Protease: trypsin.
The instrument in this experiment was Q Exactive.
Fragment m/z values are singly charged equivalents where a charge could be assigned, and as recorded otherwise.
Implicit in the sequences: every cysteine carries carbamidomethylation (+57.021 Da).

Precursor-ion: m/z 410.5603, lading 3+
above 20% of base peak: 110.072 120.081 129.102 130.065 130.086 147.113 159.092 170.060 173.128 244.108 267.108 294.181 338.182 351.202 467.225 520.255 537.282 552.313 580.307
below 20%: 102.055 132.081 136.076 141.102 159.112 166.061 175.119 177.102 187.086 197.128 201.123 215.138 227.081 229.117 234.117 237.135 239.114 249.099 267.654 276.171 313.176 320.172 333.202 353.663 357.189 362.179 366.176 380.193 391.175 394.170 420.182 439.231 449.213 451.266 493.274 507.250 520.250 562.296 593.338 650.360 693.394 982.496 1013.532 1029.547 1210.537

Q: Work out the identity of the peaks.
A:
147.11: y1+
294.18: y2+
351.20: y3+
537.28: y4+
650.36: y5+
1029.55: y8+
201.12: b2+
338.18: b3+
467.23: b4+
234.12: b4++
580.31: b5+
693.39: b6+
129.10: y1-H2O+
130.09: y1-NH3+
276.17: y2-H2O+
520.26: y4-NH3+
320.17: b3-H2O+
449.21: b4-H2O+
562.30: b5-H2O+
173.13: a2+
439.23: a4+
552.31: a5+
237.14: internal-VH
239.11: internal-HE-CO
244.11: internal-WG
249.10: internal-HE-H2O
267.11: internal-HE
357.19: internal-LWG
366.18: internal-VHE
380.19: internal-HEI
391.18: internal-WGF
493.27: internal-HEIL
102.06: immonium E
110.07: immonium H
120.08: immonium F
159.09: immonium W

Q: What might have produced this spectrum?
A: TVHEILWGFK
Estimated confidence: 99%

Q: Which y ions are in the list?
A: y1, y2, y3, y4, y5 and y8.